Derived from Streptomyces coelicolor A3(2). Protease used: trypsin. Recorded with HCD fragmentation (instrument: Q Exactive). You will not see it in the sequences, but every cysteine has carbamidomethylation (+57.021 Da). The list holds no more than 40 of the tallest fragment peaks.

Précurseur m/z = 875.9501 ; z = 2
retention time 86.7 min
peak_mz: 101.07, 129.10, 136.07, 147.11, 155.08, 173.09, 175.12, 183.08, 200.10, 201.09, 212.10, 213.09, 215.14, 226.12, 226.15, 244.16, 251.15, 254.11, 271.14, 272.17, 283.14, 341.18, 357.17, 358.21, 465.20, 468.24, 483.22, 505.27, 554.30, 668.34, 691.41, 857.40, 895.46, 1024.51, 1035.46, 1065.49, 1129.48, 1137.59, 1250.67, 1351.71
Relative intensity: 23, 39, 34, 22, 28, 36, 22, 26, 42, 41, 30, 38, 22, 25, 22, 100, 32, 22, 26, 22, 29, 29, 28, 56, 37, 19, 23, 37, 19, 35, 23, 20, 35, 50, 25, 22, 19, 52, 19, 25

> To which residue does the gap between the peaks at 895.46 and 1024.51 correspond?
Peak-to-peak difference 129.05; matches glutamate (E), residue mass 129.04.

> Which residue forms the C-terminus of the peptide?
Lysine (K)

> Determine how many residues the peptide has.
Length: 15 residues.

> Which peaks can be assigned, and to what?
101.07: imm Q, 129.10: y(1)-H2O, 136.07: imm Y, 147.11: y(1), 173.09: a(2), 183.08: b(2)-H2O, 200.10: int AQ, 201.09: b(2), 212.10: int NP, 215.14: int TL, 226.15: y(2)-H2O, 244.16: y(2), 254.11: b(3)-H2O, 271.14: int AAQ, 341.18: y(3)-NH3, 357.17: int LEN, 358.21: y(3), 483.22: b(5)-H2O, 505.27: y(4), 668.34: y(5), 895.46: y(7), 1024.51: y(8), 1137.59: y(9), 1250.67: y(10), 1351.71: y(11)

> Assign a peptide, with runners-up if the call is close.
EAAQTLLENLYFNPK
Reliability: confident